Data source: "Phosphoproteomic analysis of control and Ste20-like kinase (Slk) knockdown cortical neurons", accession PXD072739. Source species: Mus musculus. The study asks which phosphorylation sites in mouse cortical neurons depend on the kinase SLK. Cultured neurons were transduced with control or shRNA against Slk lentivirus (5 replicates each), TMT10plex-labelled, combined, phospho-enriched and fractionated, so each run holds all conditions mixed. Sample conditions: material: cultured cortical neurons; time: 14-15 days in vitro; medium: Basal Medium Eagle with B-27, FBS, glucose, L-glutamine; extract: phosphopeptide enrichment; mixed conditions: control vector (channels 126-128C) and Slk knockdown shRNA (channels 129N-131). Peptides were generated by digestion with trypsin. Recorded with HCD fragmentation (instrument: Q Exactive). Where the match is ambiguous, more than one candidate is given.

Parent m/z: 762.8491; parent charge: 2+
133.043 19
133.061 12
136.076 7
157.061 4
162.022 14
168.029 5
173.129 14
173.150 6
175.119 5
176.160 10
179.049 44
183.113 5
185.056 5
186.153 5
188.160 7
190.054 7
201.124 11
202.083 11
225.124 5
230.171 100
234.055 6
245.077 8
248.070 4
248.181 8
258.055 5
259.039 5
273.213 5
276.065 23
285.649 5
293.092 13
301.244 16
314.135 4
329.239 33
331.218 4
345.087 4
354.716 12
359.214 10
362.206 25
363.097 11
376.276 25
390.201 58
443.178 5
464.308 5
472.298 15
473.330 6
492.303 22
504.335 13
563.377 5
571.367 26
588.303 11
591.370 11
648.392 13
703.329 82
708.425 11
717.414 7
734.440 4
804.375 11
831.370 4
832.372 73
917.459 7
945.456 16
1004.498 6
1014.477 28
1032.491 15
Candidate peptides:
- (+229.16)-C(+57.02)PTDELSLSNC(+57.02) (99%)
Mods: a TMT 6/10/11-plex tag on the N-terminus, carbamidomethylation on C1 and carbamidomethylation on C11
Precursor mass error: +2.5 ppm
Share of listed intensity explained: 61%
Species: Mus musculus
Ion assignments:
179.049 y1 +C(+57.02)
293.092 y2 +N
390.201 b1 +(+229.16)-C(+57.02)
588.303 b3 +PT
703.329 b4 +D
832.372 b5 +E
945.456 b6 +L
1032.491 b7 +S
276.065 y2-NH3
363.097 y3-NH3
1014.477 b7-H2O
362.206 a1
804.375 a5
917.459 a6
1004.498 a7
173.129 int. LS-CO
183.113 int. LS-H2O
201.124 int. LS
202.083 int. SN
245.077 int. DE
314.135 int. PTD
443.178 int. PTDE
133.043 imm. C(cam)
230.171 cleaved tag